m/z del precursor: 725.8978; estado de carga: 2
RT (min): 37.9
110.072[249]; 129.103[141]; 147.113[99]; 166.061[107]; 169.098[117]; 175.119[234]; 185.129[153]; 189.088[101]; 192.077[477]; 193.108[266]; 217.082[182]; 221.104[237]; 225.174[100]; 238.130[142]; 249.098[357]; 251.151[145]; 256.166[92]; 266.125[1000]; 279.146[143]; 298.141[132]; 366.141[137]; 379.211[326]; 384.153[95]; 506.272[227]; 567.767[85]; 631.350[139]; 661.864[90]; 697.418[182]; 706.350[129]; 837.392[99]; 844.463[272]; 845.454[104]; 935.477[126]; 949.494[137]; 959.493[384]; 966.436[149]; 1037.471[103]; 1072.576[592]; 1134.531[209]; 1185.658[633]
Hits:
1. (+57.02)-AHLLDNVNAASLR (0.75)
2. AH(+57.02)LLDNVNAASLR (0.05)
Observed mass: 1449.781 Da
Peak identities for the first candidate:
110.072	imm H
175.119	y1
238.130	a2
251.151	HL internal
266.125	b2
379.211	b3
631.350	y6
661.864	y12 2+
844.463	y8
959.493	y9
1072.576	y10
1185.658	y11

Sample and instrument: Sample: Streptomyces peucetius subsp. caesius. Enzymatic digestion was performed using trypsin. Instrument: Q Exactive HF, HCD.